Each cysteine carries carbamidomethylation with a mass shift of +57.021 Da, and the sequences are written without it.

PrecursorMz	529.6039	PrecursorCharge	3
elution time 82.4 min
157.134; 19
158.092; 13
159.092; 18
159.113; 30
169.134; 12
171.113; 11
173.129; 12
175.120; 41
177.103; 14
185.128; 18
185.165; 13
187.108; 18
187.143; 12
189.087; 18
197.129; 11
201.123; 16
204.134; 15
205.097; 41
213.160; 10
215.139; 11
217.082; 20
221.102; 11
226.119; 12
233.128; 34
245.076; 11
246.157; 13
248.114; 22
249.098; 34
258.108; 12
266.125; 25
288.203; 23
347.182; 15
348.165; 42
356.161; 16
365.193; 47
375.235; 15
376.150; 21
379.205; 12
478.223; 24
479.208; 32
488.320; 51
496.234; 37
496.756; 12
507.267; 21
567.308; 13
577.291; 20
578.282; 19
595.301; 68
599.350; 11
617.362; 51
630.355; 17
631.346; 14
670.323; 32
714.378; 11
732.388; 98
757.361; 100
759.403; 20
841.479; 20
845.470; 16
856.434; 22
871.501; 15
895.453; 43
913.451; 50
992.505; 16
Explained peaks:
| m/z | ion |
|---|---|
| 169.13 | int(VP-CO) |
| 197.13 | int(VP) |
| 201.12 | y2-H2O |
| 217.08 | int(DE-CO) |
| 245.08 | int(DE) |
| 248.11 | b2-H2O |
| 249.10 | b2-NH3 |
| 266.13 | b2 |
| 347.18 | b3-H2O |
| 348.17 | b3-NH3 |
| 365.19 | b3 |
| 375.24 | y3 |
| 376.15 | int(PYD) |
| 478.22 | b4-H2O |
| 479.21 | b4-NH3 |
| 488.32 | y4 |
| 496.23 | b4 |
| 496.76 | y8²⁺ |
| 567.31 | a5 |
| 577.29 | b5-H2O |
| 578.28 | b5-NH3 |
| 595.30 | b5 |
| 599.35 | y5-H2O |
| 617.36 | y5 |
| 714.38 | y6-H2O |
| 732.39 | y6 |
| 895.45 | y7 |
| 992.51 | y8 |
Proposed sequence: QHVMVPYDELRVT (secure)
PTMs: none; Elemental formula: C70H111N19O21S; Monoisotopic mass: 1585.7923 Da; Matched intensity: 51%; From protein: Glutathione S-transferase family protein (SPO1343, Q5LTS0); Residues: 201-213; Protein's organism: Ruegeria pomeroyi

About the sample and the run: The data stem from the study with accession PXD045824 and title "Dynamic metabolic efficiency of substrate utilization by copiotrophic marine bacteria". The study's record names Alteromonas macleodii and Ruegeria pomeroyi DSS-3. The sample: strain: DSS-3; material: cells; medium: glucose + acetate. Proteolysis was carried out with trypsin. Data acquired on Orbitrap Fusion.